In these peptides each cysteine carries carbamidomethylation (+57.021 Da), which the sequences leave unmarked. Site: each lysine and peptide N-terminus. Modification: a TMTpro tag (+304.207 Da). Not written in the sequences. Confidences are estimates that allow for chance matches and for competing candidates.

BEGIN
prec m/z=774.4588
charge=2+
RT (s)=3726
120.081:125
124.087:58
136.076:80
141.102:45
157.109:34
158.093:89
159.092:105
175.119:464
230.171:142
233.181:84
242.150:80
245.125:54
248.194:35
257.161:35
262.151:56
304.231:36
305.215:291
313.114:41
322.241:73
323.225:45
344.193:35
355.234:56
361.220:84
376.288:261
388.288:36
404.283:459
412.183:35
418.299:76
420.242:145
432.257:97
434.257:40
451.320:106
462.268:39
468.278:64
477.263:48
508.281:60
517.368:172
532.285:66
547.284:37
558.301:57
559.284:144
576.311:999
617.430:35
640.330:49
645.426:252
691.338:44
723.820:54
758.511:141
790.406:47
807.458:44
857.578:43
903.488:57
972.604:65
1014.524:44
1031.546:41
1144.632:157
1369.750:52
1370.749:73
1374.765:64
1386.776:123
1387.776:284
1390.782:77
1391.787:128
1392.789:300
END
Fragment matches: 175.119 [y1 +R]; 262.151 [y2 +S]; 361.220 [y3 +V]; 462.268 [y4 +T]; 576.311 [y5 +N]; 691.338 [y6 +D]; 790.406 [y7 +V]; 903.488 [y8 +I]; 1031.546 [y9 +Q]; 1144.632 [y10 +L]; 404.283 [b1 +V]; 517.368 [b2 +L]; 645.426 [b3 +Q]; 758.511 [b4 +I]; 857.578 [b5 +V]; 972.604 [b6 +D]; 157.109 [y1-H2O]; 158.093 [y1-NH3]; 245.125 [y2-NH3]; 344.193 [y3-NH3]; 558.301 [y5-H2O]; 559.284 [y5-NH3]; 1014.524 [y9-NH3]; 376.288 [a1]; 617.430 [a3]; 242.150 [LQ internal]; 355.234 [LQI internal]; 305.215 [tag ion]
ID: VLQIVDNTVSR, 99%
Molecular formula: C61[13C]7H119N17[15N]2O21; Calculated monoisotopic mass: 1546.9003 Da; Intensity explained: 59%; Backbone bonds with an ion: 10 of 10; Residues whose order the peaks leave open: none

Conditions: Organism: Rattus norvegicus. Sample conditions: material: whole brain. The proteins underwent trypsin digestion. Recorded with HCD fragmentation (instrument: Orbitrap Fusion).